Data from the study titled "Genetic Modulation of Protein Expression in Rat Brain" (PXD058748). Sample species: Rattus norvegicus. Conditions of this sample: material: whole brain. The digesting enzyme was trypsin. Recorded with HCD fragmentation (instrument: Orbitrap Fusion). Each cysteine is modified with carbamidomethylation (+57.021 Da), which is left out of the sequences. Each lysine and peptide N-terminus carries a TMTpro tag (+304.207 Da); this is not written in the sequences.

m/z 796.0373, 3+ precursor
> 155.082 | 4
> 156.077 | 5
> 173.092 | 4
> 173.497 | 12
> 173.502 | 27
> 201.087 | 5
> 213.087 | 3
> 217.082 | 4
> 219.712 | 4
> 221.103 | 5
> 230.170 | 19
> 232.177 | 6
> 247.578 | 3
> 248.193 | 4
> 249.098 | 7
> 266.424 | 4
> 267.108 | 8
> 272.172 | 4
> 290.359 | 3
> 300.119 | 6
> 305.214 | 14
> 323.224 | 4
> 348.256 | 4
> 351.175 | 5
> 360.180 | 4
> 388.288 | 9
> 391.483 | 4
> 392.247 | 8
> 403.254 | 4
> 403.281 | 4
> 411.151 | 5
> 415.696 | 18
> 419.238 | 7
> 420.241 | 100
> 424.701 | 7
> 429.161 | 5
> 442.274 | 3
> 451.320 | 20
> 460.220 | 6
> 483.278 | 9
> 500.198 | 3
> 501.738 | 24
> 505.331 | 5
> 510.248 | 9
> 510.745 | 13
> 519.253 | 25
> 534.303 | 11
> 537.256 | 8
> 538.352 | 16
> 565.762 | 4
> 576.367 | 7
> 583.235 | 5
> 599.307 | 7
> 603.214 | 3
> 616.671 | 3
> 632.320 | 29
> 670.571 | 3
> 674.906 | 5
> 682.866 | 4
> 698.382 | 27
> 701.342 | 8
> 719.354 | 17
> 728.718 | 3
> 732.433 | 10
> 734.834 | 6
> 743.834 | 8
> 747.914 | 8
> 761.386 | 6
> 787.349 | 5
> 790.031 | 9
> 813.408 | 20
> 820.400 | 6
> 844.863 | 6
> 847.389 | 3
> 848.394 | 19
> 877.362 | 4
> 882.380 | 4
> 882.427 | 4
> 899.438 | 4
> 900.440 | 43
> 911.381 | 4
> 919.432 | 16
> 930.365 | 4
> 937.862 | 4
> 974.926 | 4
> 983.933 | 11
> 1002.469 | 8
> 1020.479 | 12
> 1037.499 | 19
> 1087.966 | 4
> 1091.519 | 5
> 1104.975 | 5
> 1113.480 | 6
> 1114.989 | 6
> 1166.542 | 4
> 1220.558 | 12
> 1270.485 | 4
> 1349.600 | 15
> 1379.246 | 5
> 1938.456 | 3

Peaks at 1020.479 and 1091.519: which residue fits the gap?
The step is 71.040; alanine (A) has residue mass 71.037 and matches it.

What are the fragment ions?
451.320 y1 +K, 538.352 y2 +S, 698.382 y3 +C, 813.408 y4 +D, 900.440 y5 +S, 1037.499 y6 +H, 519.253 y6++, 1166.542 y7 +E, 983.933 y15++, 420.241 b1 +D, 632.320 b3 +PD, 719.354 b4 +S, 848.394 b5 +E, 919.432 b6 +A, 1020.479 b7 +T, 1091.519 b8 +A, 1220.558 b9 +E, 1349.600 b10 +E, 743.834 b11++ +H, 787.349 b12++ +S, 844.863 b13++ +D, 882.427 y5-H2O, 510.248 y6-H2O++, 510.745 y6-NH3++, 974.926 y15-H2O++, 701.342 b4-H2O, 1002.469 b7-H2O, 734.834 b11-H2O++, 392.247 a1, 820.400 a5, 790.031 parent-H2O+++, 155.082 AT-H2O internal, 173.092 AT internal, 201.087 EA internal, 213.087 PD internal, 217.082 SE internal, 249.098 EH-H2O internal, 267.108 EH internal, 300.119 PDS internal, 429.161 PDSE internal, 500.198 PDSEA internal, 305.214 intact tag

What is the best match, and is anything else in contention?
DPDSEATAEEHSDCSK - high, 99%

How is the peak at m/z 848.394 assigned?
m/z 848.394 is assigned as b5, that is, the first 5 residues (DPDSE), charge 1+.

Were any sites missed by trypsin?
The peptide contains none.

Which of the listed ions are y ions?
y1, y2, y3, y4, y5, y6, y7 and y15.